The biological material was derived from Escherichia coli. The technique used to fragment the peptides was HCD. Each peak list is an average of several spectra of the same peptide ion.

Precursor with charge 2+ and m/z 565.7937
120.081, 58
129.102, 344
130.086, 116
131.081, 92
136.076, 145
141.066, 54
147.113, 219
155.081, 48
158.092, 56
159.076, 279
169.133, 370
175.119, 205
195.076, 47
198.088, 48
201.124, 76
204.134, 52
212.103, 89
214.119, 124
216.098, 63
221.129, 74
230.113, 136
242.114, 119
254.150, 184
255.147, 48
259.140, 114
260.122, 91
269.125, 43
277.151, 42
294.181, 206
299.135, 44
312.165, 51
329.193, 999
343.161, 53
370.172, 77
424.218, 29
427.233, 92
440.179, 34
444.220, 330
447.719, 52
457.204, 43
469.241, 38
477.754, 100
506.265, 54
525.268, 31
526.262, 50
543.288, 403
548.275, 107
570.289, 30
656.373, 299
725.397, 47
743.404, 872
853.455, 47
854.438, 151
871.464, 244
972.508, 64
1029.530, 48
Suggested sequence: TGTQSLVDGPR
Assignment confidence: very high
PTMs: none
Matched intensity: 68%
Bonds covered: 9 of 10
Ion assignments: 329.193 y_3, 743.404 y_7, 543.288 y_5, 444.220 y_4, 656.373 y_6, 159.076 b_2, 871.464 y_8, 175.119 y_1, 854.438 y_8-NH3, 230.113 int TQ, 242.114 b_3-H2O, 477.754 y_9-H2O^2, 427.233 y_8-H2O^2, 131.081 a_2, 260.122 b_3, 212.103 int TQ-H2O, 370.172 b_4-H2O, 201.124 int SL, 972.508 y_9, 216.098 int QS, 158.092 y_1-NH3, 141.066 b_2-H2O, 506.265 y_10-H2O^2, 312.165 y_3-NH3, 526.262 y_5-NH3, 255.147 y_2-NH3, 1029.530 y_10, 155.081 int GP, 198.088 int QS-H2O, 853.455 y_8-H2O, 725.397 y_7-H2O, 457.204 b_5-H2O, 570.289 b_6-H2O